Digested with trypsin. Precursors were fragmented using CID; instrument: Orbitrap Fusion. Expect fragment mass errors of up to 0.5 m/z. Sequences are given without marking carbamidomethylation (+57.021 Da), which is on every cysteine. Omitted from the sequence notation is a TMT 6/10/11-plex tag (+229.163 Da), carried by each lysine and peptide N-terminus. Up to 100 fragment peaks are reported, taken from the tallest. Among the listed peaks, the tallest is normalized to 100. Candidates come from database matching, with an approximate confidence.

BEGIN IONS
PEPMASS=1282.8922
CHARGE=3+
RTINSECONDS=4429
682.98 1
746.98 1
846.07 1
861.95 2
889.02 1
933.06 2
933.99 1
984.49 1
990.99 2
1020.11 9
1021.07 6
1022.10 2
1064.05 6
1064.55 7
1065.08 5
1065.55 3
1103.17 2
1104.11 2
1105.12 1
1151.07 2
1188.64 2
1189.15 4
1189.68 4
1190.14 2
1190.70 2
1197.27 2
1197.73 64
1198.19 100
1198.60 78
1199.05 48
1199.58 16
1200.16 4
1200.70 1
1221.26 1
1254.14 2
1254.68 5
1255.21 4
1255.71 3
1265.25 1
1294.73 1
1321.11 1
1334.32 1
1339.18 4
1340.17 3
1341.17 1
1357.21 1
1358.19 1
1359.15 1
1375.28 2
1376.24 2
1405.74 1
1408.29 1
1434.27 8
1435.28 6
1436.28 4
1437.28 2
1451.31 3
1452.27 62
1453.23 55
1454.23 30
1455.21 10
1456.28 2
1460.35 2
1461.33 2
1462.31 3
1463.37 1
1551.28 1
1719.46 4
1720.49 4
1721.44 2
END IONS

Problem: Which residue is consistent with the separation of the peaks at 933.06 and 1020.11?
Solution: That is a gap of 87.05, so it matches serine (S) (residue mass 87.03).

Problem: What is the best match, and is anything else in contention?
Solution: CEDIDECSTIPGICEGGECTNTVSSYFCK, probability 0.99

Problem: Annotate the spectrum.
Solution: {"y5": 933.06, "y6": 1020.11, "y16(2+)": 1064.05, "y19(2+)": 1198.19, "y20(2+)": 1254.14, "b9": 1339.18, "b10": 1452.27, "b13": 1719.46, "b10-H2O": 1434.27, "y5 13C": 933.99, "y6 13C": 1021.07, "b9 13C": 1340.17, "b10 13C": 1453.23, "b13 13C": 1720.49}

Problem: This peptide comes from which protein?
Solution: Fibrillin-1 (FBN1, P35555), residues 286 to 314.